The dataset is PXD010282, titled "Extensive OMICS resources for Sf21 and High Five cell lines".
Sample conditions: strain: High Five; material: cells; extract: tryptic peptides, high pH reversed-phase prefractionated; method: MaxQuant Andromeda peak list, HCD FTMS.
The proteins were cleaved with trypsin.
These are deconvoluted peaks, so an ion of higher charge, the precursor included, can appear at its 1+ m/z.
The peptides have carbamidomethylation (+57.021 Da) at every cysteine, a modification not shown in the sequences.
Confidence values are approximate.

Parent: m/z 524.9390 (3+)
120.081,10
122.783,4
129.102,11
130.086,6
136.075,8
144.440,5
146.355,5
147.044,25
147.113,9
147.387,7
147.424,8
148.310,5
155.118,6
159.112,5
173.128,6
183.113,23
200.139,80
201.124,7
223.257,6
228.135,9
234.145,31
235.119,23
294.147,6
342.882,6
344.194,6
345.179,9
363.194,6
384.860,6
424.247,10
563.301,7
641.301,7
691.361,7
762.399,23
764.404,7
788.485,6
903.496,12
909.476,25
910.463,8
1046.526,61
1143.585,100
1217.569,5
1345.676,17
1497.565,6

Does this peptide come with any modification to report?
Negative.

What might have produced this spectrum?
NLTTPHFAQSIESK 99%

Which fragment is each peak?
120.08 is imm(F) | 129.10 is y1-H2O | 130.09 is y1-NH3 | 147.11 is y1 | 173.13 is SI-CO internal | 183.11 is SI-H2O internal | 200.14 is a2 | 201.12 is SI internal | 228.14 is b2 | 234.15 is y2 | 235.12 is PH internal | 345.18 is y3-H2O | 563.30 is y5 | 691.36 is y6 | 762.40 is y7 | 909.48 is y8 | 1046.53 is y9 | 1143.59 is y10 | 1345.68 is y12

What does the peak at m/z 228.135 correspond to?
The m/z 228.135 peak is b2, meaning the first 2 residues (NL), charge 1+.

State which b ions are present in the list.
b2.

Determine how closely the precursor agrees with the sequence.
Error +0.5 ppm vs. calculated m/z 524.9387.